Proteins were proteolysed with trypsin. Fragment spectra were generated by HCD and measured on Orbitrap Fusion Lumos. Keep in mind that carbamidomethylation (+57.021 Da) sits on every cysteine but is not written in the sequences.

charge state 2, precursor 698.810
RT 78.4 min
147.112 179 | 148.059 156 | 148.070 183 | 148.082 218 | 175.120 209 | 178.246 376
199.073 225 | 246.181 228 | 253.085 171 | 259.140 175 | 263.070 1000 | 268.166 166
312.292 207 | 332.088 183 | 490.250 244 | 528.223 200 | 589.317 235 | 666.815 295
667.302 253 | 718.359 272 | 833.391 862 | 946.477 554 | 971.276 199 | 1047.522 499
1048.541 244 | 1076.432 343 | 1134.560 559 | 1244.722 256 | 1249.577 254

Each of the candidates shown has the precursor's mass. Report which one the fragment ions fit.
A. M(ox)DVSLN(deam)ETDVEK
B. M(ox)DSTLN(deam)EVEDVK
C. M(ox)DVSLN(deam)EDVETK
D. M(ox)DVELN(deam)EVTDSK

B
b and y ions matched to peaks: 5 for A, 11 for B, 4 for C and 4 for D.

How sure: very strong
Peak identities:
m/z 147.11: y1
m/z 199.07: b2-CH4SO
m/z 246.18: y2
m/z 263.07: b2
m/z 332.09: b3-H2O
m/z 490.25: y4
m/z 589.32: y5
m/z 666.82: parent-CH4SO++
m/z 718.36: y6
m/z 833.39: y7
m/z 946.48: y8
m/z 1047.52: y9
m/z 1134.56: y10
m/z 1249.58: y11